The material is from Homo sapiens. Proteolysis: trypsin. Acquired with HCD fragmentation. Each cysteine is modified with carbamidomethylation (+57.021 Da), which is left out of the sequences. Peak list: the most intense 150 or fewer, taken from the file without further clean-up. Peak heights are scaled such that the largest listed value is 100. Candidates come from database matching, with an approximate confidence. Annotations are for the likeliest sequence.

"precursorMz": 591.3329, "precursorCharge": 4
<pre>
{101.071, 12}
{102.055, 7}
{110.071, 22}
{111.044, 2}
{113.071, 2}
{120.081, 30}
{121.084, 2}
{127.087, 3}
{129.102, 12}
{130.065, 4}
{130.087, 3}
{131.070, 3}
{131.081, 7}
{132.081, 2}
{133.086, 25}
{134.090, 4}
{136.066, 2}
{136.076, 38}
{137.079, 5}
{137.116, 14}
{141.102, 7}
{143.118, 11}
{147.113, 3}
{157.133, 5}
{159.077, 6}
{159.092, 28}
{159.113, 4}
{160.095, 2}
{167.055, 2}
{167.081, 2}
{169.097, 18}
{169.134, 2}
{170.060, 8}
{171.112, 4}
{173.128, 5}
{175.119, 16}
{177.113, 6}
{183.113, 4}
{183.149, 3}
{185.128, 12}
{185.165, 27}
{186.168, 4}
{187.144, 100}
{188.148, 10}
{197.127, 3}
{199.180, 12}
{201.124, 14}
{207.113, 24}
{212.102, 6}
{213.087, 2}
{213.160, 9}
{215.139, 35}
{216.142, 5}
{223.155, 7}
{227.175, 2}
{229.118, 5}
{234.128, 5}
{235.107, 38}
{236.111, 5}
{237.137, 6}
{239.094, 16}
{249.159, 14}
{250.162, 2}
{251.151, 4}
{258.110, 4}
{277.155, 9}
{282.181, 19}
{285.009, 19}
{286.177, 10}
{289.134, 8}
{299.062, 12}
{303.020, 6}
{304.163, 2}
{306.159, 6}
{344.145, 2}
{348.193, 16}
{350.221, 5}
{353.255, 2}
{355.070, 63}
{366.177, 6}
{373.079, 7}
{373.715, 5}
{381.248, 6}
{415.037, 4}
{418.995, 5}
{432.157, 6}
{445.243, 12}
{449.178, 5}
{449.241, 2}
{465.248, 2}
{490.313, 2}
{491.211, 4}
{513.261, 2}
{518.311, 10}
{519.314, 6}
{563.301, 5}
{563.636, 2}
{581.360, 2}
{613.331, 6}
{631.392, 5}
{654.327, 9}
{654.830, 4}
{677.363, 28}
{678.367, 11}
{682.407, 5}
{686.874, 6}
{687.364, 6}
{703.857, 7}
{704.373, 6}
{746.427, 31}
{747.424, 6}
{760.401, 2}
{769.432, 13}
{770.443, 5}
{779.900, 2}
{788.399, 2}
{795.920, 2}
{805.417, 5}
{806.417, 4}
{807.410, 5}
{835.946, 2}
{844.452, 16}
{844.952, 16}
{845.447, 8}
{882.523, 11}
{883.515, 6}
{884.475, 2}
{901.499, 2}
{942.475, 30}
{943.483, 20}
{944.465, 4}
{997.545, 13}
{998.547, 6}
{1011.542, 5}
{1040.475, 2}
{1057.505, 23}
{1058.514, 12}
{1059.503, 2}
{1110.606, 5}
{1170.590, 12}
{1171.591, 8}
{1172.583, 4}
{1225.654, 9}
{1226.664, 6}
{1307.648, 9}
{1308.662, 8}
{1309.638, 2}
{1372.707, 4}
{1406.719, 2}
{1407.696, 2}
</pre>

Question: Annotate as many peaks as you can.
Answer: y1 = 175.119 | y2 = 304.163 | y5 = 677.363 | y6 = 805.417 | y7 = 942.475 | y8 = 1057.505 | y9 = 1170.590 | y10 = 1307.648 | y10²⁺ = 654.327 | y11 = 1406.719 | y11²⁺ = 703.857 | y12²⁺ = 760.401 | y13²⁺ = 795.920 | y14²⁺ = 844.452 | y14³⁺ = 563.301 | b2 = 215.139 | b3 = 286.177 | b4 = 449.241 | y6-NH3 = 788.399 | y8-NH3 = 1040.475 | b2-H2O = 197.127 | a2 = 187.144 | int(LPA) = 282.181 | int(LAY) = 348.193 | int(IVH) = 350.221 | int(HIN(deam)) = 366.177 | int(PAIV) = 381.248 | int(VHIN(deam)) = 465.248 | int(PAIVH) = 518.311 | int(PAIVHI) = 631.392 | immonium Q = 101.071 | immonium E = 102.055 | immonium H = 110.071 | immonium Y = 136.076 | immonium Y iso1 = 137.079 | a2 iso1 = 188.148 | b2 iso1 = 216.142 | int(PAIVH) iso1 = 519.314 | y14³⁺ iso1 = 563.636 | y10²⁺ iso1 = 654.830 | y5 iso1 = 678.367 | y6 iso1 = 806.417 | y14²⁺ iso1 = 844.952 | y14²⁺ iso2 = 845.447 | y7 iso1 = 943.483 | y8 iso1 = 1058.514 | y9 iso1 = 1171.591 | y10 iso1 = 1308.662

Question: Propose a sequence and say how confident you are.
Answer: TLAYLLPAIVHIN(deam)HQPYLER 99%

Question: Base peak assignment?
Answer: m/z 187.144 represents a2, namely the first 2 residues (TL), charge 1+, minus CO.